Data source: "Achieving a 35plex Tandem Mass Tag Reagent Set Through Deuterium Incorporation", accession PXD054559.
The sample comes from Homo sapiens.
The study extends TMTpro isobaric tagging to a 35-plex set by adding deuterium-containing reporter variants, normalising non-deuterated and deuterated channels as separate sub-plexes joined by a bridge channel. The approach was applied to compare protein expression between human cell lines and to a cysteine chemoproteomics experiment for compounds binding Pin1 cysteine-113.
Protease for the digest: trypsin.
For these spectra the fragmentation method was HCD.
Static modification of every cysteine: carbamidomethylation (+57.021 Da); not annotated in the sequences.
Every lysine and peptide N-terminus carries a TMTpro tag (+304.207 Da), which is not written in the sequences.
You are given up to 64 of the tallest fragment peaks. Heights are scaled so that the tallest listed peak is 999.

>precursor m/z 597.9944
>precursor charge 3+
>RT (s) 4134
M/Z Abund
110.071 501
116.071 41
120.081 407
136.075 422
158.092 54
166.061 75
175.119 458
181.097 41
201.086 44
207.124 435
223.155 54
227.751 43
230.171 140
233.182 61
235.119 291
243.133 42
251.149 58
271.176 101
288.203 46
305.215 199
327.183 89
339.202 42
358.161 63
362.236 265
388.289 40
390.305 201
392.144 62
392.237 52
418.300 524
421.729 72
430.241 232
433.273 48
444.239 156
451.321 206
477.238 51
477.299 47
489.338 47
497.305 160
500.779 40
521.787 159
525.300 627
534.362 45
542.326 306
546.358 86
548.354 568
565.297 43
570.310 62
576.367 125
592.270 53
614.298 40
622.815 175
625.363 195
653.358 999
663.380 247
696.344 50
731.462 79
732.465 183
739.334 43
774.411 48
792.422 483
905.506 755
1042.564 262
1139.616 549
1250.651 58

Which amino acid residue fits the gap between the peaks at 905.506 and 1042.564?
The gap is 137.058, which matches histidine (H), residue mass 137.059.

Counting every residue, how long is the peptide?
It contains 12 residues.

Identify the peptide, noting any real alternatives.
GYQPHLEDFLLR
Conf.: 0.99

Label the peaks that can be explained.
b(3)+ = 653.358, y(7)+ = 905.506, b(2)+ = 525.300, y(4)+ = 548.354, y(9)+ = 1139.616, Imm-H = 110.071, y(6)+ = 792.422, y(1)+ = 175.119, internal-PH-CO = 207.124, Imm-Y = 136.075, Imm-F = 120.081, internal-PH = 235.119, b(1)+ = 362.236, y(8)+ = 1042.564, y(5)+ = 663.380, intact tag = 305.215, a(3)+ = 625.363, b(8)++ = 622.815, a(2)+ = 497.305, y(8)++ = 521.787, b(5)++ = 444.239, y(2)-NH3+ = 271.176, internal-LED = 358.161, y(9)++ = 570.310, internal-EDF = 392.144, internal-HL = 251.149, y(10)-NH3+ = 1250.651, y(1)-NH3+ = 158.092, internal-HL-CO = 223.155, internal-PHLED = 592.270, b(9)++ = 696.344, y(6)-H2O+ = 774.411, y(2)+ = 288.203, b(7)++ = 565.297, internal-PHLEDF = 739.334, internal-LE = 243.133, b(8)-NH3++ = 614.298, b(6)++ = 500.779

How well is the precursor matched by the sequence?
The expected m/z is 597.9953, making the error -1.5 ppm.